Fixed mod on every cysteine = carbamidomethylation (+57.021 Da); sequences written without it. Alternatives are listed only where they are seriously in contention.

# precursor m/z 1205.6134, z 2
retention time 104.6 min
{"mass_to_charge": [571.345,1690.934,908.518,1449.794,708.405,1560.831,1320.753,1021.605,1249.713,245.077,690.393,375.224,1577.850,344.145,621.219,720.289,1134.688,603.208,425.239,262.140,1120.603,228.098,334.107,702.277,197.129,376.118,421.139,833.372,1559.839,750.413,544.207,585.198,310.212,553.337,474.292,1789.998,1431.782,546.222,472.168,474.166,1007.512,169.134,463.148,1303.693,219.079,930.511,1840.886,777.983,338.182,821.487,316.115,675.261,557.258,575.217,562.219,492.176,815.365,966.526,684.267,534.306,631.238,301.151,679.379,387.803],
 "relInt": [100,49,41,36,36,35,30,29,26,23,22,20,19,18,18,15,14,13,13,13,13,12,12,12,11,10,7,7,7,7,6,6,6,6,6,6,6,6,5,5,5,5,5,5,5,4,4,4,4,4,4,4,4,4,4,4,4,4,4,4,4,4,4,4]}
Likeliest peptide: ASSMDEVLQEADIISLHPVLDK - confident, 99%
Mods: none; Elemental formula: C104H172N26O37S; Calculated monoisotopic mass: 2409.2097 Da; Intensity explained: 87%; Bond coverage: 16 of 21; Protein match: glycerate dehydrogenase (KK1_008367, A0A151TQ93); Location: 232-253; Protein's organism: Cajanus cajan; Observed mass: 2409.212 Da; Residues the ladder does not order: A1-D5, D21-K22
Fragment annotation: {"internal-PV-CO": 169.134, "internal-PV": 197.129, "internal-SM": 219.079, "b3-H2O": 228.098, "internal-DE": 245.077, "y2": 262.140, "internal-PVL": 310.212, "internal-EAD": 316.115, "internal-SMD": 334.107, "internal-SLH": 338.182, "internal-DEV": 344.145, "y3": 375.224, "internal-MDE": 376.118, "internal-SSMD": 421.139, "internal-PVLD": 425.239, "internal-SMDE": 463.148, "b5-H2O": 474.166, "y4": 474.292, "b5": 492.176, "y5-H2O": 553.337, "y5": 571.345, "b6-H2O": 603.208, "b6": 621.219, "y6-H2O": 690.393, "b7-H2O": 702.277, "y6": 708.405, "b7": 720.289, "b8-H2O": 815.365, "y7": 821.487, "b8": 833.372, "y8": 908.518, "y9": 1021.605, "y10": 1134.688, "y11": 1249.713, "y12": 1320.753, "y13-H2O": 1431.782, "y13": 1449.794, "y14-H2O": 1559.839, "y14-NH3": 1560.831, "y14": 1577.850, "y15": 1690.934, "y16": 1789.998}

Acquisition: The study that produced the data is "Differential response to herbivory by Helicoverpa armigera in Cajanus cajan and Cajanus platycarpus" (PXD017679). The sample was obtained from Cajanus cajan. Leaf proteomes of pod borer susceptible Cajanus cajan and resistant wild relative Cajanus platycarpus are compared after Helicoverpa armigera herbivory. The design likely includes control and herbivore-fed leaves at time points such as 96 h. Sample conditions: material: leaf. Proteins were digested with trypsin. Data were collected on Q Exactive HF.